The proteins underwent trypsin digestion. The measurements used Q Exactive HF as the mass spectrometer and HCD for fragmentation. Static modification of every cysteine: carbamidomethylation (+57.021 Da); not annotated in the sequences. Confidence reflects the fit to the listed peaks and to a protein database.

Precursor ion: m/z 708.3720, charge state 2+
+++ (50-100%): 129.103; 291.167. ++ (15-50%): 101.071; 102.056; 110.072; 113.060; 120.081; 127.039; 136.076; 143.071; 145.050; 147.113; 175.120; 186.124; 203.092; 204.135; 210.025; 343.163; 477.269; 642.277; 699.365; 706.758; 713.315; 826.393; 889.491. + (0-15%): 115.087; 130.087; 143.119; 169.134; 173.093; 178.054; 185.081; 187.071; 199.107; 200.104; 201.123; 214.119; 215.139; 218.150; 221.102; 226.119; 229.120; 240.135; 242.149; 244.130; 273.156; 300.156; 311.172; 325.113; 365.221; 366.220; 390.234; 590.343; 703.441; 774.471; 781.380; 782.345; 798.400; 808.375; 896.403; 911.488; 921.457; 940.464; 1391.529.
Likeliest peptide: (pyro)-QTGEKDALISVSGK
P(correct): 99%
PTMs: cyclisation to pyroglutamate on the N-terminus
Elemental formula: C60H102N16O23
Bond coverage: 9 of 13
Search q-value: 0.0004
Order not shown by the fragments: Q1-K5
Assignments: 129.103 y1-H2O | 291.167 y3 | 204.135 y2 | 102.056 imm. E | 642.277 b6 | 826.393 b8 | 101.071 imm. Q | 713.315 b7 | 186.124 y2-H2O | 147.113 y1 | 699.365 precursor-H2O²⁺ | 889.491 y9 | 477.269 y5 | 130.087 y1-NH3 | 226.119 internal VSG-H2O | 774.471 y8 | 798.400 a8 | 390.234 y4 | 590.343 y6 | 244.130 internal VSG | 921.457 b9-H2O | 273.156 y3-H2O | 703.441 y7 | 808.375 b8-H2O | 300.156 internal DAL